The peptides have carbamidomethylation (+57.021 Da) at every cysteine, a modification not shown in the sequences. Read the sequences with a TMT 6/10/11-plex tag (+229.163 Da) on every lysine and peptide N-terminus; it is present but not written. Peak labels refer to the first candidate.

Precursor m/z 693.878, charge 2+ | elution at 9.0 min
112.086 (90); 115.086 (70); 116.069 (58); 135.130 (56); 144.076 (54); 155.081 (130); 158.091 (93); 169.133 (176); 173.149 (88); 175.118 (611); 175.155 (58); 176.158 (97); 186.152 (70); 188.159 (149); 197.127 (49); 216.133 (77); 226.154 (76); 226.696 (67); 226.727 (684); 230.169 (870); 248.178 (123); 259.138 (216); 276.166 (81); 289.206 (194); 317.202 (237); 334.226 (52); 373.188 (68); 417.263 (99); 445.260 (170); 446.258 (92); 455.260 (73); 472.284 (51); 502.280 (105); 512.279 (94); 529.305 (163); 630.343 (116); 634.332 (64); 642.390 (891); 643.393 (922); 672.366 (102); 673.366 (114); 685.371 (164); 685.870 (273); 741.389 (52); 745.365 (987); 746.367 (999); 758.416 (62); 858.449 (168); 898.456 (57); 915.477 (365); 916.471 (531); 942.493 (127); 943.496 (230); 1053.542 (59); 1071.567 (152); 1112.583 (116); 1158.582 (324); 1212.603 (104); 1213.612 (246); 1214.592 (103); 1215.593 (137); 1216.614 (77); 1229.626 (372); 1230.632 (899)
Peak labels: 175.118 [y1 +R], 276.166 [y2 +T], 472.284 [y4 +PV], 529.305 [y5 +G], 642.390 [y6 +L], 942.493 [y9 +GQD], 317.202 [b1 +S], 445.260 [b2 +Q], 502.280 [b3 +G], 630.343 [b4 +Q], 745.365 [b5 +D], 858.449 [b6 +L], 915.477 [b7 +G], 158.091 [y1-NH3], 259.138 [y2-NH3], 455.260 [y4-NH3], 512.279 [y5-NH3], 1053.542 [y10-NH3], 898.456 [b7-NH3], 289.206 [a1], 417.263 [a2], 685.371 [parent-NH3²⁺], 112.086 [imm R-NH3], 230.169 [intact tag], 446.258 [b2+i], 685.870 [parent-NH3²⁺+i]
Possible sequences:
1) SQGQDLGPVTR	firm
Modified residues: only the fixed ones | Share of listed intensity explained: 45% | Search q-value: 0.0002 | Residues whose order the peaks leave open: P8-V9

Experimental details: Sample from Arabidopsis thaliana. Sample conditions: material: whole seedlings. The digesting enzyme was trypsin. Instrument: Q Exactive (fragmentation by HCD).